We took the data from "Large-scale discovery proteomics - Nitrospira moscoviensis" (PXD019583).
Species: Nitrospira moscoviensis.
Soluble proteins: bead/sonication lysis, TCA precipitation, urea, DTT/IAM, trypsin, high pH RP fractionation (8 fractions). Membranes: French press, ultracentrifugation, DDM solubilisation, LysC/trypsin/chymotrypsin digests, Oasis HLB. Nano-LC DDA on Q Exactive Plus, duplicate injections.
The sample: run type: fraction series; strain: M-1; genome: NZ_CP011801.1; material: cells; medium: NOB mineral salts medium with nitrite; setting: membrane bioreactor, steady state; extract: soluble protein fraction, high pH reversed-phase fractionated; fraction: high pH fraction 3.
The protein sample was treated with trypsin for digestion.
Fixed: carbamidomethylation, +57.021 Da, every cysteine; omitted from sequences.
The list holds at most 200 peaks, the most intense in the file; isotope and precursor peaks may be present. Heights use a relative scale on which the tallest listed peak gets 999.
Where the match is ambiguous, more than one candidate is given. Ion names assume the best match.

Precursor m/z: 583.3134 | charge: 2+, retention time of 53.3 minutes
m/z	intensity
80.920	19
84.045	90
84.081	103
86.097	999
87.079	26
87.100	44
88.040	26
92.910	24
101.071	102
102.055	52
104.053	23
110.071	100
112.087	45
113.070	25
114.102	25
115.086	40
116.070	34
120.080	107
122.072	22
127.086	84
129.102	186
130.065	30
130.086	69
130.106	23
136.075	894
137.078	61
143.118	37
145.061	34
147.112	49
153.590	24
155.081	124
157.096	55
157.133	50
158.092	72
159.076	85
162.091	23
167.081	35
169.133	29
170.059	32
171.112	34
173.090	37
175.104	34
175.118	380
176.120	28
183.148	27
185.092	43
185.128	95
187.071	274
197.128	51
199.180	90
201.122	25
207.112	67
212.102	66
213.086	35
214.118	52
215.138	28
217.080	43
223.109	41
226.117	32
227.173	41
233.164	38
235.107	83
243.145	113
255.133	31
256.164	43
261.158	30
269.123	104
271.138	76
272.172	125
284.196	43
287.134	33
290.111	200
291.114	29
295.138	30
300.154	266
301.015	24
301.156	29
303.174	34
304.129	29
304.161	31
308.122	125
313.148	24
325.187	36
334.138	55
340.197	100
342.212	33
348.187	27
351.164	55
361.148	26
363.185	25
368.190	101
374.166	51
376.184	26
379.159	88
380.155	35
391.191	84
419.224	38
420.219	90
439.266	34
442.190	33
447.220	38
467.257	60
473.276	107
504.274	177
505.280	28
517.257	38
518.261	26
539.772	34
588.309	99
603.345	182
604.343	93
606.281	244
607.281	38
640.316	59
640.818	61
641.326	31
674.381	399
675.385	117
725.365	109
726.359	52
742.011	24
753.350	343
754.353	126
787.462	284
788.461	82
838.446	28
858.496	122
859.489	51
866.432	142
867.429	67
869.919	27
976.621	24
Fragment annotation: 86.10 immonium L/I, 136.08 immonium Y, 674.38 y6, 175.12 y1, 787.46 y7, 290.11 b3-H2O, 603.35 y5, 504.27 y4, 308.12 b3, 858.50 y8, 675.39 y6 13C, 185.13 internal AL, 604.34 y5 13C, 84.05 immonium E-H2O, 379.16 b4, 391.19 y3, 235.11 internal YA, 788.46 y7 13C, 158.09 y1-NH3, 207.11 internal YA-CO, 137.08 immonium Y 13C, 351.16 a4, 102.06 immonium E, 374.17 y3-NH3, 157.13 internal AL-CO, 112.09 immonium R-NH3, 87.10 immonium L/I 13C, 284.20 internal LAV, 256.16 internal ALA, 217.08 internal SE, 419.22 internal YALA, 143.12 internal AV-CO, 171.11 internal AV, 145.06 b2, 287.13 y2-NH3, 304.16 y2, 291.11 b3-H2O 13C, 505.28 y4 13C, 176.12 y1 13C, 348.19 internal YAL, 361.15 b4-H2O, 201.12 internal IS
Proposed peptides:
#1 GSYALAVISER: 99%
PTMs: none
Molecular formula: C51H84N14O17
Calculated monoisotopic mass: 1164.6139 Da
Matched intensity: 49%
Bond coverage: 9 of 10
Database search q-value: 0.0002
Protein match: Glutamine--fructose-6-phosphate aminotransferase [isomerizing] (glmS, A0A0K2GGT3)
Species: Nitrospira moscoviensis
Likely interfering peptide: DALLFGESASR (2+, m/z 583.29): 187.07 b2, 300.15 b3, 420.22 y4, 606.28 y6, 753.35 y7, 866.43 y8